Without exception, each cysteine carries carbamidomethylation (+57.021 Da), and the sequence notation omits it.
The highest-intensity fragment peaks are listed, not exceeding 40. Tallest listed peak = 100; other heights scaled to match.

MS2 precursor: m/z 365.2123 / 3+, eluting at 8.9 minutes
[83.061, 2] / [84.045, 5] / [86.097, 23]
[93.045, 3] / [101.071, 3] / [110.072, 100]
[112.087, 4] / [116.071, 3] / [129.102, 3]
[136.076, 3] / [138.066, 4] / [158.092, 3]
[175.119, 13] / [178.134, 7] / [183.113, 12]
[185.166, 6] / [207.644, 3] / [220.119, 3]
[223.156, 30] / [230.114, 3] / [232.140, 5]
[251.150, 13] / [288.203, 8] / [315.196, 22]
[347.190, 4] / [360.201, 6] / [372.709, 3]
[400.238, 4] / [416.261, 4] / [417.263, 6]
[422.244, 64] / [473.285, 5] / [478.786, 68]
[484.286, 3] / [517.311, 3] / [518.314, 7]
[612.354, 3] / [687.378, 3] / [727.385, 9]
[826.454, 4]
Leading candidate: HIVDRLQGR
Estimated confidence: near certain
Formula: C46H80N18O13
Theoretical neutral mass: 1092.6152 Da
Precursor mass error: -0.1 ppm
Matched intensity: 81%
Cleavages seen: 8 of 8
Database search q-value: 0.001
Measured neutral mass: 1092.615 Da
Assigned peaks: 84.05 -> imm. Q-NH3; 86.10 -> imm. L/I; 101.07 -> imm. Q; 110.07 -> imm. H; 112.09 -> imm. R-NH3; 158.09 -> y1-NH3; 175.12 -> y1; 223.16 -> a2; 232.14 -> y2; 251.15 -> b2; 315.20 -> y5²⁺; 360.20 -> y3; 372.71 -> y6²⁺; 422.24 -> y7²⁺; 473.29 -> y4; 478.79 -> y8²⁺; 484.29 -> internal IVDR; 612.35 -> y5-NH3; 727.39 -> y6-NH3; 826.45 -> y7-NH3

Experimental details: Protein cleavage by trypsin. Spectra were recorded on Q Exactive HF using HCD fragmentation.